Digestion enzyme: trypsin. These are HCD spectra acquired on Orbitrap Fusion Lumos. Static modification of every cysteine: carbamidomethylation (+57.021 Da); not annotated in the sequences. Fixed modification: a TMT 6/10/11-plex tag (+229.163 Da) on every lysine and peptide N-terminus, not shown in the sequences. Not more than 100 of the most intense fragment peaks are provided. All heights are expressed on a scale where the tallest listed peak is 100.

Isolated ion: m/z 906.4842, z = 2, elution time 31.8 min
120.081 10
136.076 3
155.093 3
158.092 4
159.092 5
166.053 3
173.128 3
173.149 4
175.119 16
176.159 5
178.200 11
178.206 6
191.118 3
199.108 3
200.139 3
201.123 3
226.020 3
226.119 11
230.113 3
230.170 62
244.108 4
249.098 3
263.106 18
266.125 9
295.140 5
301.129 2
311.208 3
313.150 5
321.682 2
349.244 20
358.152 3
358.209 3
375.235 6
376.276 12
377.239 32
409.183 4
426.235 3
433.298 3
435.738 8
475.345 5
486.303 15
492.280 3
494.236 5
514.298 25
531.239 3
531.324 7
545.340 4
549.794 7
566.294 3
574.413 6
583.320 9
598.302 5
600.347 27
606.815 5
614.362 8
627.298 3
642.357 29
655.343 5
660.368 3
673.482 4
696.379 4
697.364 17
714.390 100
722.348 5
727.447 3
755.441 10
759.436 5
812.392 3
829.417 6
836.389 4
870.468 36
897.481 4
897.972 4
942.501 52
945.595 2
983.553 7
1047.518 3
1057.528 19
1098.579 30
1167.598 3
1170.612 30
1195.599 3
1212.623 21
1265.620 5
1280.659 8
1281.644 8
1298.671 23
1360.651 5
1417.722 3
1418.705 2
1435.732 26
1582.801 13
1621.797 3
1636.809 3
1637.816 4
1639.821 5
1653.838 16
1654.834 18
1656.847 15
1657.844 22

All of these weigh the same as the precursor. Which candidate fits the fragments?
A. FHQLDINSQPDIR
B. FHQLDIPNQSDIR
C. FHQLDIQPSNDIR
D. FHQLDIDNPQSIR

D fits best. Ion matches (b and y): 14 for A, 14 for B, 14 for C and 22 for D.

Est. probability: 0.99
Annotation: y6 714.390, cleaved tag 230.170, y8 942.501, b5 870.468, b1 377.239, b7 1098.579, y10 1170.612, b3 642.357, y5 600.347, y12 1435.732, b2 514.298, y11 1298.671, b8 1212.623, a1 349.244, y9 1057.528, y6-NH3 697.364, y1 175.119, a2 486.303, int. PQ 226.119, imm(F) 120.081, b4 755.441, y5-NH3 583.320, int. HQ 266.125, a3 614.362, y11-NH3 1281.644, y11-H2O 1280.659, b7++ 549.794, b6 983.553, y3 375.235, y7 829.417, int. PQS-H2O 295.140, int. HQLD 494.236, b8++ 606.815, b8-NH3++ 598.302, b9++ 655.343, int. PQS 313.150, p-H2O++ 897.481, p-NH3++ 897.972, y1-NH3 158.092, y6-H2O 696.379, y7-NH3 812.392, a4 727.447, int. SI 201.123, y3-NH3 358.209, int. PQSI 426.235, b8-NH3 1195.599, y12-H2O 1417.722, int. SI-CO 173.128, b6++ 492.280, y12-NH3 1418.705